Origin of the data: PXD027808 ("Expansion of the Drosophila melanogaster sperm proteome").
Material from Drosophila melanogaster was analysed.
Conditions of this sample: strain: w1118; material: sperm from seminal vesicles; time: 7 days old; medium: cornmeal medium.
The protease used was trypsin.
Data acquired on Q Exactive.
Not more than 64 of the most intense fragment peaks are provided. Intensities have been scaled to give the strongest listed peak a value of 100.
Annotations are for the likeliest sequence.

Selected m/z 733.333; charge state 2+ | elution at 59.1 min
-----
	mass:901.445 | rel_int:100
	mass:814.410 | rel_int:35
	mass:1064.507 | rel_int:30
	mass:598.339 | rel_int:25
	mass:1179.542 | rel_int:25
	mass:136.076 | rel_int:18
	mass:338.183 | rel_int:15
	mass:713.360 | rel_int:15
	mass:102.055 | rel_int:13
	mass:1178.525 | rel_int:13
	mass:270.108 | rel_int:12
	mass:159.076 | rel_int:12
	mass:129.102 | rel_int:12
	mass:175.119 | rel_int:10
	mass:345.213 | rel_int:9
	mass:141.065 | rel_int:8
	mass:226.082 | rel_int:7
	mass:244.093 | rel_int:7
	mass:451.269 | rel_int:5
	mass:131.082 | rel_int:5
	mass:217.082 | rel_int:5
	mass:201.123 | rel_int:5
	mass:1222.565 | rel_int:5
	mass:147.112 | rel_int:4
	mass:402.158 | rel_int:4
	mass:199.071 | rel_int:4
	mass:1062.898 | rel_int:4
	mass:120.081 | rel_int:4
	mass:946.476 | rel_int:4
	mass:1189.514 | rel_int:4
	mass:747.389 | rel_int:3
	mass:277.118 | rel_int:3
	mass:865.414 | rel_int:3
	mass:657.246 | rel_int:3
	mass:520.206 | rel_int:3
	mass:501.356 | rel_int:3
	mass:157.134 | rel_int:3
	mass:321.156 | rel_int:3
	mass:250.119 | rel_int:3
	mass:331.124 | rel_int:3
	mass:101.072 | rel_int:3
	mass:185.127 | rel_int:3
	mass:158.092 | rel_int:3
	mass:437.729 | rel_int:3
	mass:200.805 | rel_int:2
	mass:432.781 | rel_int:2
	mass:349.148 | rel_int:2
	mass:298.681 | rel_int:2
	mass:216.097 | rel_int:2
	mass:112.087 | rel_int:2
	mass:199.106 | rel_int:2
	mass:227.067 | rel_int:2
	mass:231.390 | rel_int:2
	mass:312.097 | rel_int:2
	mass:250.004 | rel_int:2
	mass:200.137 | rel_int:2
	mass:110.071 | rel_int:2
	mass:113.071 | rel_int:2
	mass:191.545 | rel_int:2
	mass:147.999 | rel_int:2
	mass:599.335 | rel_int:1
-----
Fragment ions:
175.119 → y1
338.183 → y2
451.269 → y3
598.339 → y4
713.360 → y5
814.410 → y6
901.445 → y7
1064.507 → y8
159.076 → b2
402.158 → b4
158.092 → y1-NH3
321.156 → y2-NH3
141.065 → b2-H2O
270.108 → b3-H2O
131.082 → a2
199.071 → int SE-H2O
216.097 → int EN-CO
217.082 → int SE
226.082 → int EN-H2O
244.093 → int EN
331.124 → int SEN
102.055 → Imm-E
112.087 → Imm-R-NH3
120.081 → Imm-F
136.076 → Imm-Y
Possible identities:
#1 ASENYSTDFIYR: 99%
Modified residues: none
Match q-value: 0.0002
Observed mass: 1464.651 Da